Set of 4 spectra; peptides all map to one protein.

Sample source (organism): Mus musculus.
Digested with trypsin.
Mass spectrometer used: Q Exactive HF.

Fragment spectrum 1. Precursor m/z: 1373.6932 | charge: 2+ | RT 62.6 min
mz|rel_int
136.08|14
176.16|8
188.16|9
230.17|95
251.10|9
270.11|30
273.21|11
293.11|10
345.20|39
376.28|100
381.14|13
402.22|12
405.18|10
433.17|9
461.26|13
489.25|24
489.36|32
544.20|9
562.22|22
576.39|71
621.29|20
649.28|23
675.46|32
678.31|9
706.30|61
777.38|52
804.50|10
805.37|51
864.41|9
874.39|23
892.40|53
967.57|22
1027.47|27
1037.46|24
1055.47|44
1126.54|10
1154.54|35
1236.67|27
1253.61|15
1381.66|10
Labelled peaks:
376.28,y1+ +K[TMT6plex]
489.36,y2+ +I
576.39,y3+ +S
675.46,y4+ +V
804.50,y5+ +E
967.57,y6+ +Y
1236.67,y9+ +PGD
345.20,b1+ +[TMT6plex]-D
402.22,b2+ +G
489.25,b3+ +S
649.28,b4+ +C[Carbamidomethyl]
706.30,b5+ +G
805.37,b6+ +V
892.40,b7+ +S
1055.47,b8+ +Y
1154.54,b9+ +V
1253.61,b10+ +V
1381.66,b11+ +Q
874.39,b7-H2O+
1037.46,b8-H2O+
461.26,a3+
621.29,a4+
678.31,a5+
777.38,a6+
864.41,a7+
1027.47,a8+
1126.54,a9+
251.10,internal SY
270.11,internal PGD
293.11,internal YE
433.17,internal PGDY
562.22,internal PGDYE
136.08,imm. Y
230.17,cleaved tag
Suggested sequence: [TMT6plex]-DGSC[Carbamidomethyl]GVSYVVQEPGDYEVSIK[TMT6plex] - 99%

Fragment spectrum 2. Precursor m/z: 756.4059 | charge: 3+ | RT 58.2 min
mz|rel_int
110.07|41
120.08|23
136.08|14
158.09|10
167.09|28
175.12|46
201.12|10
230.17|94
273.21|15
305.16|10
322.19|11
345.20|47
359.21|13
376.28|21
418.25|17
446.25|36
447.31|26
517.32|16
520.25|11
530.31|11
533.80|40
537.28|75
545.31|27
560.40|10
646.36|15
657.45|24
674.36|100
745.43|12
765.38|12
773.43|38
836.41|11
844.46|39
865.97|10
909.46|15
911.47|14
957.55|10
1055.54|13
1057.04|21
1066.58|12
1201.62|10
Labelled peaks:
175.12,y1+ +R
322.19,y2+ +F
537.28,y4+ +NT
1066.58,y7+ +K[TMT6plex]GD
533.80,y7++
345.20,b1+ +[TMT6plex]-D
446.25,b2+ +T
545.31,b3+ +V
674.36,b4+ +E
773.43,b5+ +V
844.46,b6+ +A
957.55,b7+ +L
1201.62,b9+ +ED
865.97,b12++ +K[TMT6plex]GD
158.09,y1-NH3+
305.16,y2-NH3+
520.25,y4-NH3+
418.25,a2+
517.32,a3+
646.36,a4+
745.43,a5+
201.12,internal TV
530.31,internal DK[TMT6plex]G
120.08,imm. F
230.17,cleaved tag
Suggested sequence: [TMT6plex]-DTVEVALEDK[TMT6plex]GDNTFR - 99%

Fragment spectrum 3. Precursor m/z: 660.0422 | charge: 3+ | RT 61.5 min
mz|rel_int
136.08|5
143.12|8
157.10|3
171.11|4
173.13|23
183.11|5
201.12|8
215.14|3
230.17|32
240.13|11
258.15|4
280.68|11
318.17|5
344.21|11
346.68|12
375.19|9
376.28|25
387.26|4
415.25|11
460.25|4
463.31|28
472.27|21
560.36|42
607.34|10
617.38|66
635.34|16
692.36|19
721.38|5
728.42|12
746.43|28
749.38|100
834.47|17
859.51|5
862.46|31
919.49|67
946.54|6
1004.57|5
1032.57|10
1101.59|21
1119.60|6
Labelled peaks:
376.28,y1+ +K[TMT6plex]
463.31,y2+ +S
560.36,y3+ +P
280.68,y3++
617.38,y4+ +G
746.43,y5+ +E
859.51,y6+ +I
946.54,y7+ +S
344.21,b1+ +[TMT6plex]-N
415.25,b2+ +A
472.27,b3+ +G
635.34,b4+ +Y
692.36,b5+ +G
749.38,b6+ +G
862.46,b7+ +L
919.49,b8+ +G
1032.57,b9+ +L
1119.60,b10+ +S
728.42,y5-H2O+
1101.59,b10-H2O+
387.26,a2+
607.34,a4+
721.38,a6+
834.47,a7+
1004.57,a9+
143.12,internal GL-CO
171.11,internal GL
173.13,internal LS-CO
183.11,internal LS-H2O
201.12,internal LS
240.13,internal GLS-H2O
258.15,internal GLS
136.08,imm. Y
230.17,cleaved tag
Suggested sequence: [TMT6plex]-NAGYGGLGLSIEGPSK[TMT6plex] - 99%

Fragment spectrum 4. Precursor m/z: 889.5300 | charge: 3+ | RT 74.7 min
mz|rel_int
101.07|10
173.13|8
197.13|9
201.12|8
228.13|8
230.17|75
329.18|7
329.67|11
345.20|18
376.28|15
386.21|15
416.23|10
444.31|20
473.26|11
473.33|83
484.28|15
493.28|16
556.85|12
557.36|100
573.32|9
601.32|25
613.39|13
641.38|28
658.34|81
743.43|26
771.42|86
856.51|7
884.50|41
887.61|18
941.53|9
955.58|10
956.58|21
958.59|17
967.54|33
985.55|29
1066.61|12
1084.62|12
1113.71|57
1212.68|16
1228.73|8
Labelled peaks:
376.28,y1+ +K[TMT6plex]
473.33,y2+ +P
887.61,y4+ +GK[TMT6plex]
444.31,y4++
1113.71,y6+ +PE
557.36,y6++
1228.73,y7+ +D
345.20,b1+ +[TMT6plex]-D
416.23,b2+ +A
473.26,b3+ +G
601.32,b4+ +Q
658.34,b5+ +G
771.42,b6+ +L
884.50,b7+ +L
985.55,b8+ +T
1084.62,b9+ +V
1212.68,b10+ +Q
967.54,b8-H2O+
1066.61,b9-H2O+
573.32,a4+
743.43,a6+
856.51,a7+
173.13,internal TV-CO
201.12,internal TV
228.13,internal VQ
329.18,internal TVQ
641.38,internal PEGK[TMT6plex]
101.07,imm. Q
230.17,cleaved tag
Suggested sequence: [TMT6plex]-DAGQGLLTVQILDPEGK[TMT6plex]PK[TMT6plex] - 99%

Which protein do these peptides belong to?
Filamin-C (Flnc, Q8VHX6).